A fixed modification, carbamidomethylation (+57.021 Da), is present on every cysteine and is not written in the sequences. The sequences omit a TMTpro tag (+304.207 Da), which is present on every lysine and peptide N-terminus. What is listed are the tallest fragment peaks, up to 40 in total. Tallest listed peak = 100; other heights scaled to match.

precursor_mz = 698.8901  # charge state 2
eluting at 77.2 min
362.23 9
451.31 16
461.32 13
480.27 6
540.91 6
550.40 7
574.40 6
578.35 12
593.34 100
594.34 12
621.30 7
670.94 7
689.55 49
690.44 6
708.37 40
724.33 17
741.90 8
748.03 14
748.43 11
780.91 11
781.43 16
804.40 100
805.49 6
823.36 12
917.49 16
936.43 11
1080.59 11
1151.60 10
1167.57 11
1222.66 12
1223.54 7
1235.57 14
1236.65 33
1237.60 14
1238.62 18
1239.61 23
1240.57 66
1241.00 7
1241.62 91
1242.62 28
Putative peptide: GVLDDLYAAR
Confidence: 99%
Lower-ranked matches: none
PTMs: only the fixed ones; Elemental formula: C56[13C]7H102N14[15N]2O19; Calculated monoisotopic mass: 1395.7683 Da; Error: -1.9 ppm; Matched intensity: 42%; Bond coverage: 9 of 9; Protein match: Neopullulanase / Maltodextrin glucosidase (KY5_2221c, A0A291Q692); Position in protein: 160-169; Organism: Streptomyces formicae; Precursor neutral mass: 1395.766 Da; Termini: one end was not made by the enzyme; Stretches of unproven order: none
Peak assignments: y4 at 480.27; y5 at 593.34; y6 at 708.37; y7 at 823.36; y8 at 936.43; b1 at 362.23; b2 at 461.32; b3 at 574.40; b5 at 804.40; b6 at 917.49; b7 at 1080.59; b8 at 1151.60; b9 at 1222.66; y5 iso1 at 594.34; b9 iso1 at 1223.54

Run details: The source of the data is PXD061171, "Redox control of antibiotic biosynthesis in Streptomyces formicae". The sample originates from Streptomyces formicae. The study examines how the formicamycin biosynthetic gene cluster in Streptomyces formicae is regulated by its pathway-specific regulators, including the redox-sensitive MarR-family repressor ForJ. Whole-cell proteomics compared wild type with a forJ deletion mutant grown on solid medium, using TMT16plex multiplexing with high-pH reversed-phase fractionation. Digestion: trypsin. Fragmentation was carried out by CID, with Orbitrap Eclipse as the instrument. MS2 resolution: low (0.5 m/z tolerance).